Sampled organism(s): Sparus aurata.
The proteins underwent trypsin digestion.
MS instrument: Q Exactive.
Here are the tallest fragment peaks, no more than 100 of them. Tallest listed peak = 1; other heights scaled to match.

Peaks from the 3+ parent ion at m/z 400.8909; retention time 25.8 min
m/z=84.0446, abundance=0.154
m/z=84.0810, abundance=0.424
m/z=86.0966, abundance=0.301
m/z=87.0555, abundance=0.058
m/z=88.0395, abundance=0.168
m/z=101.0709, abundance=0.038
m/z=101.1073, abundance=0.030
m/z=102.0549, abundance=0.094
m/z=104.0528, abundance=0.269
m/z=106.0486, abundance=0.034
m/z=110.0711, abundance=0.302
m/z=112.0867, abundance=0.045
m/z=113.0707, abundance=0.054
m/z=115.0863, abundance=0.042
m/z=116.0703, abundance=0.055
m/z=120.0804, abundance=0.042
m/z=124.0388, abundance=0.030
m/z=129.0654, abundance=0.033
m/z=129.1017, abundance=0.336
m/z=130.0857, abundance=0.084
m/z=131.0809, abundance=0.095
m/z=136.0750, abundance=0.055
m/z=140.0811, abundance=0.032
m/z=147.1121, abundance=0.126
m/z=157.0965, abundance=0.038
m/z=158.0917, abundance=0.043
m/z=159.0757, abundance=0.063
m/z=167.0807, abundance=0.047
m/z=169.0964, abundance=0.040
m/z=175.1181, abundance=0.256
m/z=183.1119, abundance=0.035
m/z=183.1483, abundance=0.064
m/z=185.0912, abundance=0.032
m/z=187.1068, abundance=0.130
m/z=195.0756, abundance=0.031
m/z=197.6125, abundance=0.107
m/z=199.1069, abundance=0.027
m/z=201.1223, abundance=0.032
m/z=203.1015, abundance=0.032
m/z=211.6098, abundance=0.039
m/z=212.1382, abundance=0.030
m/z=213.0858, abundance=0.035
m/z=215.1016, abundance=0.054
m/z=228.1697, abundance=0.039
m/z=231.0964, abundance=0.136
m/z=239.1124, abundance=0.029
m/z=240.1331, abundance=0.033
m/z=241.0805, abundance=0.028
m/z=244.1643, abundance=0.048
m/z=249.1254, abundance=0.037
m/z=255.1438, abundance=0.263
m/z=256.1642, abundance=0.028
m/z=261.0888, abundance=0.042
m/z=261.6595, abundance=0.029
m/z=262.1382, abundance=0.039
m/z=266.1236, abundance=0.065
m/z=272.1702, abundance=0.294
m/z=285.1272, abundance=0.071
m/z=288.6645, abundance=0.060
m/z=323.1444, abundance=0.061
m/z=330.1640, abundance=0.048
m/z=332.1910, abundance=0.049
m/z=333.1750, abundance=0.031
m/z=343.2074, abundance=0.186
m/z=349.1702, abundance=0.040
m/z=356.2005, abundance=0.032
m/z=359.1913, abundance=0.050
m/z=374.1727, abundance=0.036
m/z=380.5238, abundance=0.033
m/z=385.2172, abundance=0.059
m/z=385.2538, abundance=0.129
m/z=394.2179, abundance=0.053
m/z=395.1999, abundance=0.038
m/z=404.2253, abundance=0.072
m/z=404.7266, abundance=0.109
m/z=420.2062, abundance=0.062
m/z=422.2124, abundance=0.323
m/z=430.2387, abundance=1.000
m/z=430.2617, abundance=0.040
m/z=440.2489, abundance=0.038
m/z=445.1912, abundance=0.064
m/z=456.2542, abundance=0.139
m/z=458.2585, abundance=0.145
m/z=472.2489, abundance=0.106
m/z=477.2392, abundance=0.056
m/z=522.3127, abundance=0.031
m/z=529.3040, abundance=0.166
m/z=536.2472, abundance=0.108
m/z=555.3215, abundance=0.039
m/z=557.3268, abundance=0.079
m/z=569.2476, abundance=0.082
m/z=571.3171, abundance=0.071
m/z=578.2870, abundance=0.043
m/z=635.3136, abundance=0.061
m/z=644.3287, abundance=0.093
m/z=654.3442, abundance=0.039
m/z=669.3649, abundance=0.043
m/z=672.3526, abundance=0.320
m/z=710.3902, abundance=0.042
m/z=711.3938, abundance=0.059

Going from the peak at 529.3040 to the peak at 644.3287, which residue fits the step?
Spacing 115.0247 -> aspartate (D), residue mass 115.0269.

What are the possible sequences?
KVTEVDVSAPR [very strong, 99%]

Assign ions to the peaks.
84.0446 imm E-H2O, 84.0810 imm K-NH3, 88.0395 imm D, 101.1073 a1, 102.0549 imm E, 112.0867 imm R-NH3, 158.0917 y1-NH3, 175.1181 y1, 228.1697 b2, 255.1438 y2-NH3, 272.1702 y2, 330.1640 internal-VTE, 343.2074 y3, 430.2387 y4, 430.2617 a4, 440.2489 b4-H2O, 445.1912 internal-TEVD, 458.2585 b4, 529.3040 y5, 557.3268 b5, 644.3287 y6, 654.3442 b6-H2O, 672.3526 b6

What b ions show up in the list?
b2, b4, b5 and b6.

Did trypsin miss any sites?
1 missed, following K1.